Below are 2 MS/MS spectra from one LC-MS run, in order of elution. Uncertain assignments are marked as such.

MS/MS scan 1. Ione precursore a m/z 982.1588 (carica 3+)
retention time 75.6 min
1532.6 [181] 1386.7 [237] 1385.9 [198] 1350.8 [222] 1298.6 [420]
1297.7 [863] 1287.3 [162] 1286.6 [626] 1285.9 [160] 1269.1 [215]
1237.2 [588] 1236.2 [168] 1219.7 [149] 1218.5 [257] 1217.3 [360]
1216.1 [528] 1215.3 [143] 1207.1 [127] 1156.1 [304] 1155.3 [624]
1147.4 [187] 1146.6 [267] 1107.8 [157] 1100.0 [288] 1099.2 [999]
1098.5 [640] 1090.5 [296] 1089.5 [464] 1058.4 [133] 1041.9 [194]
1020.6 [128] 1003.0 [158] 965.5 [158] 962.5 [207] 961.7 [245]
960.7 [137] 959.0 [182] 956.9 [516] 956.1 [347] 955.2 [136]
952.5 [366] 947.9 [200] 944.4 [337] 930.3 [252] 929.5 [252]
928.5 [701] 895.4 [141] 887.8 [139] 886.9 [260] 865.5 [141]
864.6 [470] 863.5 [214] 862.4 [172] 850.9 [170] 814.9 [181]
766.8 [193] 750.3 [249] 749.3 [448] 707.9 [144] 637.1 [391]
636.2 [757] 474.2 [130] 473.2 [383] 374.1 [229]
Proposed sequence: (+57.02)-FFYSDQNVDSRDPVQLNLLYVQAR - 65%
Ion assignments: y5 (636.2), b15++ (928.5), b18++ (1098.5), b19++ or b9-H2O (1155.3), y21++ (1216.1), b14++ (864.6), y9 (1089.5), y6 (749.3), y5 M+1 (637.1), y4 (473.2), y16++ (944.4), y9 M+1 (1090.5), y15++ (886.9), y6 M+1 (750.3), y3 (374.1), b23++ (1385.9), b12++ (766.8), b13++ (814.9), y7 (862.4), b8 (1058.4), y4 M+1 (474.2)

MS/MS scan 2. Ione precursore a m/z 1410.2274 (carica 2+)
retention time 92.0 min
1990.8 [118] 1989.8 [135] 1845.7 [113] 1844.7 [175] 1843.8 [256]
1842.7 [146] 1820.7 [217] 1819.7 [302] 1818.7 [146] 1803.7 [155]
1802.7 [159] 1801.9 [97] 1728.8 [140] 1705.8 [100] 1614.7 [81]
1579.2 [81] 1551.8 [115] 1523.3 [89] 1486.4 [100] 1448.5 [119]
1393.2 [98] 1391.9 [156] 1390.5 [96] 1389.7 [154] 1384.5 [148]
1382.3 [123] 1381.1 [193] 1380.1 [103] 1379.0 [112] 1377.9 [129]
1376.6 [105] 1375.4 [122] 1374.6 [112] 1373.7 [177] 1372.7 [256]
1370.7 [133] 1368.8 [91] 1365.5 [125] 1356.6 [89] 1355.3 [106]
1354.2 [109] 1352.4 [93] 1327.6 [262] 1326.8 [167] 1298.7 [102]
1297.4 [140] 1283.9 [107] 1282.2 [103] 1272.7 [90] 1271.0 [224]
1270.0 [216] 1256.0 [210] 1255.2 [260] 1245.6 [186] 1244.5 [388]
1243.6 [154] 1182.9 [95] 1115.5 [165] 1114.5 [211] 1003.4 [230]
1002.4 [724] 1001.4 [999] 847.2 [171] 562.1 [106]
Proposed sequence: NLEVLNFFNNQ(+0.98)IEELPTQISSLQK - 45%; or NLEVLNFFNN(+0.98)QIEELPTQISSLQK - 15%
Ion assignments (top candidate): y9 (1001.4), y9 M+1 (1002.4), y12 (1372.7), y10 (1114.5), y12 M+1 (1373.7), y10 M+1 (1115.5), y11 (1243.6), y16 (1842.7), b15 (1818.7), y15 (1728.8), y17 (1989.8), y17 M+1 (1990.8), y5 (562.1), b14 (1705.8), b15-NH3 (1801.9), y14 (1614.7)

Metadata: Enzyme used for proteolysis: trypsin. Fragmentation was done with CID. Fragment tolerance: 0.5 m/z.